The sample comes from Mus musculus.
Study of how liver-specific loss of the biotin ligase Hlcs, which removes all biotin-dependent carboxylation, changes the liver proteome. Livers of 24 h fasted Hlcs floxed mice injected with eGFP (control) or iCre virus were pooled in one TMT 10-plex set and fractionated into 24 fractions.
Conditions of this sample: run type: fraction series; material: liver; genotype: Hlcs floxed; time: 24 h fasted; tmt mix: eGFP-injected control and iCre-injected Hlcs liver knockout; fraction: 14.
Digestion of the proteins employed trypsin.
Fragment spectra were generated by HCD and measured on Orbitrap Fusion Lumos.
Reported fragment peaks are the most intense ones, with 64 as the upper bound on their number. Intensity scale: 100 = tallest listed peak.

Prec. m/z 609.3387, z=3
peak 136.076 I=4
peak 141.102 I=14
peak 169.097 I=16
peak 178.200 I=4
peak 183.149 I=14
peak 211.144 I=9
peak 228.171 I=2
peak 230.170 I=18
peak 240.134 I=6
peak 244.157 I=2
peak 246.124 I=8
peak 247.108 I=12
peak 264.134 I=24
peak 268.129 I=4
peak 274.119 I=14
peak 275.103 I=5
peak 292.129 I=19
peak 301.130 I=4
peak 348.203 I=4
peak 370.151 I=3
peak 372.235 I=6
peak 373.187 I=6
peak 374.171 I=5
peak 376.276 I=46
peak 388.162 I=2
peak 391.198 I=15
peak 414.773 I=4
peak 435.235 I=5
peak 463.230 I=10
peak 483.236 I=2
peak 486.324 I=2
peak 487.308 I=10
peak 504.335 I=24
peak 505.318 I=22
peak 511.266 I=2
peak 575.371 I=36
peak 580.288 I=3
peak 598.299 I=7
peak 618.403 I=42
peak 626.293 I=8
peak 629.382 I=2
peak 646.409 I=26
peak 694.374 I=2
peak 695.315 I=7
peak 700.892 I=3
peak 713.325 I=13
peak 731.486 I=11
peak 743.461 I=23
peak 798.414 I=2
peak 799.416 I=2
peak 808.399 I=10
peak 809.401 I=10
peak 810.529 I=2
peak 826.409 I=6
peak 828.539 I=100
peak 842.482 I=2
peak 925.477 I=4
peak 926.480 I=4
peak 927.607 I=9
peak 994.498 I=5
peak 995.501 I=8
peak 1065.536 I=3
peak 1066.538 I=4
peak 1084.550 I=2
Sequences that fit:
- DPLHYSIVSAPAAQK(+229.16) 0.99
PTMs: a TMT 6/10/11-plex tag on K15
Monoisotopic mass: 1824.9937 Da
Matched intensity: 43%
Bonds covered: 10 of 14
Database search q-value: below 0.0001
Neutral mass: 1824.994 Da
Stretches of unproven order: D1-H4, S9-A10
Fragment assignments:
136.08 Imm-Y
230.17 whole tag
240.13 int APA
244.16 y2-NH3++
348.20 int PLH
370.15 int HYS-H2O
372.24 y5++
376.28 y1
388.16 int HYS
435.24 a4
463.23 b4
486.32 y2-H2O
487.31 y2-NH3
504.34 y2
511.27 int PLHY
575.37 y3
598.30 a5
626.29 b5
629.38 y4-NH3
646.41 y4
695.32 b6-H2O
713.33 b6
743.46 y5
798.41 a7
799.42 a7 isotope
808.40 b7-H2O
826.41 b7
925.48 b8
926.48 b8 isotope
994.50 b9-H2O
1065.54 b10-H2O